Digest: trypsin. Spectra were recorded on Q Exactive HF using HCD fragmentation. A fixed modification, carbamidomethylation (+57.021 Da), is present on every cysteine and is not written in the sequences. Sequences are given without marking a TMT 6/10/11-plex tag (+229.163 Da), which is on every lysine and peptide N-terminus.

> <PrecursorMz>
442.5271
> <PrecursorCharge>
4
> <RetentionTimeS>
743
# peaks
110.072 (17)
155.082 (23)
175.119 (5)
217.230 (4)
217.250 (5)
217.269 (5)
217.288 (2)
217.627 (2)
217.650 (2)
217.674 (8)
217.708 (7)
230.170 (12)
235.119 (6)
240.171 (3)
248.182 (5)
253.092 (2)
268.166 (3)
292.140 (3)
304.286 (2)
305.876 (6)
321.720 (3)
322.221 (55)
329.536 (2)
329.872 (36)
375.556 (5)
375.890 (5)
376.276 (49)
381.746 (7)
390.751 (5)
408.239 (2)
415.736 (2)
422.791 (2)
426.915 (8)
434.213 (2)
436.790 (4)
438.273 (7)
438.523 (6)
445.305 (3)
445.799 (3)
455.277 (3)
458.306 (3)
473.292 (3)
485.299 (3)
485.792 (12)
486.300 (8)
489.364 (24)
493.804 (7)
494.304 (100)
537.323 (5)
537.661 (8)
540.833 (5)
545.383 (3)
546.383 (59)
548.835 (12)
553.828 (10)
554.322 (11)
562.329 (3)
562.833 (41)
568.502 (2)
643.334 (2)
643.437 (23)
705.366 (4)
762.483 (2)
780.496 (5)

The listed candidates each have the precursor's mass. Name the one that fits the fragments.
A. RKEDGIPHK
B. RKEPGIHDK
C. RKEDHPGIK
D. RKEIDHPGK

Option C: RKEDHPGIK. The matched b and y ions number 6 for A, 2 for B, 13 for C and 2 for D.

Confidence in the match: 0.99
Peak assignments: b4++ (494.304), y3+ (546.383), y4++ (322.221), y1+ (376.276), b5++ (562.833), b4+++ (329.872), y2+ (489.364), internal PG (155.082), y4+ (643.437), Imm-H (110.072), tag ion (230.170), b4-NH3++ (485.792), b5-NH3++ (554.322), b5-H2O++ (553.828), b7+++ (426.915), prec-NH3++++ (438.273), internal HP (235.119), prec-NH3++++ M+1 (438.523), y5++ (390.751), y5+ (780.496), b5+++ M+1 (375.890), b5+++ (375.556), b3++ (436.790), b4-H2O++ (485.299), internal HPG (292.140), internal PGI (268.166), internal DH (253.092)